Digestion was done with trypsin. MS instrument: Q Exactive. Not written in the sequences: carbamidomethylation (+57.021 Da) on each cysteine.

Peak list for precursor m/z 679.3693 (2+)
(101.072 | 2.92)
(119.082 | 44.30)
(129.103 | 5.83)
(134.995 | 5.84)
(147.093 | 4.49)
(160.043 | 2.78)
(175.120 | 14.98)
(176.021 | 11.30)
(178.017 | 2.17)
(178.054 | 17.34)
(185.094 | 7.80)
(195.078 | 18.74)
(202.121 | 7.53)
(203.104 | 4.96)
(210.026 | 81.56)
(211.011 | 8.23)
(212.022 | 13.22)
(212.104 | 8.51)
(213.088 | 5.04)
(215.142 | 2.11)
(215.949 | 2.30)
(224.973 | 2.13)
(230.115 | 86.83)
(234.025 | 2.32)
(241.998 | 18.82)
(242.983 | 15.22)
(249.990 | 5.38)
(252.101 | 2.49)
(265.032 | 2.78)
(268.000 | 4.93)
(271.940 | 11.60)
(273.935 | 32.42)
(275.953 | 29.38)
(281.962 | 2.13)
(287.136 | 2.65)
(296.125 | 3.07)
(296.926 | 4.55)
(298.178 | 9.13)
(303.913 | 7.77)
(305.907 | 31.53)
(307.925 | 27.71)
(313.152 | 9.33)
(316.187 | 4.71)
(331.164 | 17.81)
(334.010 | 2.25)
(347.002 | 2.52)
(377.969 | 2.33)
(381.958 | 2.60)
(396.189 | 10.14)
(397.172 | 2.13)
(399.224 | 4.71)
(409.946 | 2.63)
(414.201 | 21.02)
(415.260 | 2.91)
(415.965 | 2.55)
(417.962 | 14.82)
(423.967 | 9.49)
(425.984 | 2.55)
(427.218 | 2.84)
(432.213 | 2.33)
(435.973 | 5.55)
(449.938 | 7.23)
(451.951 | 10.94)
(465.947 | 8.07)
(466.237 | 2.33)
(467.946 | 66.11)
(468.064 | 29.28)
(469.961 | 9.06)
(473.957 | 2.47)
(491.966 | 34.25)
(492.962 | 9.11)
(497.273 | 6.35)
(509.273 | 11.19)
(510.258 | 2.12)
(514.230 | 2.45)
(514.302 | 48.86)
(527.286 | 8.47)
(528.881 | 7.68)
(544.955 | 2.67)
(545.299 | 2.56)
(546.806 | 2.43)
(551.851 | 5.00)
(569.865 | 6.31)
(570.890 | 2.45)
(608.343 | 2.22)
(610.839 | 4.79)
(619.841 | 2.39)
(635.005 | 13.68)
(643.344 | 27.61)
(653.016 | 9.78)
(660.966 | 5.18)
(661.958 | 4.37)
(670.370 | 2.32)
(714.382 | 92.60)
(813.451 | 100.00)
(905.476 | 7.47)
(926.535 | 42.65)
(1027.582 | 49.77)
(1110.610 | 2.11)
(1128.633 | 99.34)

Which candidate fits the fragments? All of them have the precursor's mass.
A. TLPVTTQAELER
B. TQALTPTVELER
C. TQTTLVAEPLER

The answer is C, TQTTLVAEPLER. Totals of matched b and y ions: 2 for A, 3 for B and 12 for C.

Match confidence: 0.99
Matched peaks: 175.120 y1 | 514.302 y4 | 643.344 y5 | 714.382 y6 | 813.451 y7 | 926.535 y8 | 1027.582 y9 | 1128.633 y10 | 230.115 b2 | 331.164 b3 | 432.213 b4 | 545.299 b5 | 287.136 y2-NH3 | 497.273 y4-NH3 | 619.841 y11-H2O 2+ | 212.104 b2-H2O | 213.088 b2-NH3 | 313.152 b3-H2O | 414.201 b4-H2O | 527.286 b5-H2O | 202.121 a2 | 670.370 p-H2O 2+ | 185.094 internal-TT-H2O | 203.104 internal-TT | 215.142 internal-TL | 298.178 internal-TTL-H2O | 316.187 internal-TTL | 415.260 internal-TTLV | 101.072 immonium Q